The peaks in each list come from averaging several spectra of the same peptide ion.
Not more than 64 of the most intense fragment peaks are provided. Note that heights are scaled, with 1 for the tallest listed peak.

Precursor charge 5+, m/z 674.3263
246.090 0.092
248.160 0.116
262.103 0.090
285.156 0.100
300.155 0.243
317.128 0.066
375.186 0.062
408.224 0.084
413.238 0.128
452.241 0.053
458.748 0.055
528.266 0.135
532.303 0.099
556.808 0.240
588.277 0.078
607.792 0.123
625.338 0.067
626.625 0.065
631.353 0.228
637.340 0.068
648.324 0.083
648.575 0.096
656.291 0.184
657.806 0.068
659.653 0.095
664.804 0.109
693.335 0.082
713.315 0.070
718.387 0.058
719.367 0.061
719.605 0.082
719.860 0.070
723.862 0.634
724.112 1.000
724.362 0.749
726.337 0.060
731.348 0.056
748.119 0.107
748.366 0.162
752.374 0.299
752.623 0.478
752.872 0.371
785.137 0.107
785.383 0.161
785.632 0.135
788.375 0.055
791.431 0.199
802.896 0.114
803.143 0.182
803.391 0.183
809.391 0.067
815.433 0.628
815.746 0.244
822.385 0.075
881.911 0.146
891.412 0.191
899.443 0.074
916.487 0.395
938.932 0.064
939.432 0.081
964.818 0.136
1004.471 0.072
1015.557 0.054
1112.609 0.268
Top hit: GTAMN(deam)PVDHPHGGGEGRN(deam)FGKHPVTPWGVQTK
Estimated probability: 90%
Formula: C147H219N45O45S | Calculated monoisotopic mass: 3366.5952 Da | Matched intensity: 24% | Bonds covered: 12 of 31
Peak assignments:
248.160  y2
532.303  y5
718.387  y6
815.433  y7
408.224  y7^2
916.487  y8
458.748  y8^2
1015.557  y9
1112.609  y10
556.808  y10^2
625.338  y11^2
791.431  y14^2
637.340  y17^3
899.443  y25^3
964.818  y27^3
285.156  internal-GVQ

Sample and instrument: organism=Escherichia coli. For these spectra the fragmentation method was HCD.